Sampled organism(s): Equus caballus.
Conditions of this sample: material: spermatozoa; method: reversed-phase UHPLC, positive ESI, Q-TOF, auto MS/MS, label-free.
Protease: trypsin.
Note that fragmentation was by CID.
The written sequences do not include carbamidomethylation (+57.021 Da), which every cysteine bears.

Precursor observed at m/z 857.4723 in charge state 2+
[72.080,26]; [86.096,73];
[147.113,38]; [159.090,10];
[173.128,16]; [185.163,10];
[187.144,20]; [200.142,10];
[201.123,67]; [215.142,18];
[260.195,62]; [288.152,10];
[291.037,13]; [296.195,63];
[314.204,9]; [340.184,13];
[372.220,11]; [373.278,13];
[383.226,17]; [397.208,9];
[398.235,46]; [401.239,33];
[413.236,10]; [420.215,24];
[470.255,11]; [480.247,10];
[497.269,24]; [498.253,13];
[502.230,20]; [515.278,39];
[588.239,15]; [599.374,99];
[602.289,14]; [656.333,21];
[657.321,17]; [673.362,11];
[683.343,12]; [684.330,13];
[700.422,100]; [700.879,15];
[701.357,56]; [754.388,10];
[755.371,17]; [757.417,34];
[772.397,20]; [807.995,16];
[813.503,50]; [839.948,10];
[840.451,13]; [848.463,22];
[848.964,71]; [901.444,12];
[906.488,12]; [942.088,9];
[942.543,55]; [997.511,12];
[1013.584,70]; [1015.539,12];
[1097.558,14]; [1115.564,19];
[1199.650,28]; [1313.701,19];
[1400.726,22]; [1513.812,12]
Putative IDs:
1) VTLSNWAELTPELLK - 99%
Chemical formula: C79H128N18O24
Precursor mass error: -2.8 ppm
Bond coverage: 12 of 14
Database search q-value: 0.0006
Taxon: Equus caballus
Measured neutral mass: 1712.930 Da
Interpreted peaks:
* 72.080 = immonium V
* 86.096 = immonium L/I
* 147.113 = y1
* 159.090 = immonium W
* 173.128 = a2
* 201.123 = b2
* 260.195 = y2
* 296.195 = b3-H2O
* 314.204 = b3
* 340.184 = internal PEL
* 373.278 = y3
* 383.226 = b4-H2O
* 401.239 = b4
* 497.269 = b5-H2O
* 498.253 = b5-NH3
* 515.278 = b5
* 599.374 = y5
* 673.362 = a6
* 683.343 = b6-H2O
* 684.330 = b6-NH3
* 700.422 = y6
* 700.879 = y12 2+
* 701.357 = b6
* 754.388 = b7-H2O
* 755.371 = b7-NH3
* 757.417 = y13 2+
* 772.397 = b7
* 813.503 = y7
* 848.463 = precursor-H2O 2+
* 848.964 = precursor-NH3 2+
* 901.444 = b8
* 942.543 = y8
* 997.511 = b9-NH3
* 1013.584 = y9
* 1097.558 = b10-H2O
* 1115.564 = b10
* 1199.650 = y10
* 1313.701 = y11
* 1400.726 = y12
* 1513.812 = y13